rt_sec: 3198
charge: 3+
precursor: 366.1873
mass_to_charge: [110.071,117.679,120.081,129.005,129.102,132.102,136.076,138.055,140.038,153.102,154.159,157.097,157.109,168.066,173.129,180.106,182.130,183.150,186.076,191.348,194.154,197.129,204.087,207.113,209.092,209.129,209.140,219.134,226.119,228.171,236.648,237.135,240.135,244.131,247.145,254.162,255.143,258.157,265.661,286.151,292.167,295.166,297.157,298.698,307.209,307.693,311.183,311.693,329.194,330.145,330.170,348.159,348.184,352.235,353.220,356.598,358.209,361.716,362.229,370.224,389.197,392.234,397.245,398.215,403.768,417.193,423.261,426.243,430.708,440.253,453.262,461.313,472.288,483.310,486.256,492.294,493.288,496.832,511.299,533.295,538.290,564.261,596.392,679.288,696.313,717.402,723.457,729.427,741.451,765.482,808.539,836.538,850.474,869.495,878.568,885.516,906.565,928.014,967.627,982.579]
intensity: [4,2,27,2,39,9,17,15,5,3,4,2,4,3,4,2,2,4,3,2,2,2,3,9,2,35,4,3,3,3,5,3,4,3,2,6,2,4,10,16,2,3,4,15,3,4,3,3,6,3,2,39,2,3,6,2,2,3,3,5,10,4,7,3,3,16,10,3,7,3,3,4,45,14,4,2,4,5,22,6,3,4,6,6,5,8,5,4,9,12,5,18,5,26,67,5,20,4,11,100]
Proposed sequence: REMFDKASL
Reliability: highly likely
Elemental formula: C47H77N13O15S
Intensity explained: 12%
Backbone bonds with an ion: 6 of 8
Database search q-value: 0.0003
Order not shown by the fragments: R1-E2, K6-A7
Peak annotations: 120.081 -> F immonium, 132.102 -> y1, 219.134 -> y2, 258.157 -> a2, 286.151 -> b2, 389.197 -> a3, 417.193 -> b3, 430.708 -> b7-18^2+, 533.295 -> y5, 564.261 -> b4, 679.288 -> b5
Looks chimeric with: LPRGSIPRSL/3 at m/z 365.89, with 472.288 -> y4, 511.299 -> b5, 729.427 -> y7, 982.579 -> y9

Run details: Biological source: Homo sapiens. Sample conditions: material: primary tumor tissue (large intestine); clinical group: colorectal adenocarcinoma; extract: HLA class I peptides (W6/32 immunoprecipitation). Note that the peptides were measured with no protease digestion. Source instrument: Orbitrap Ascend.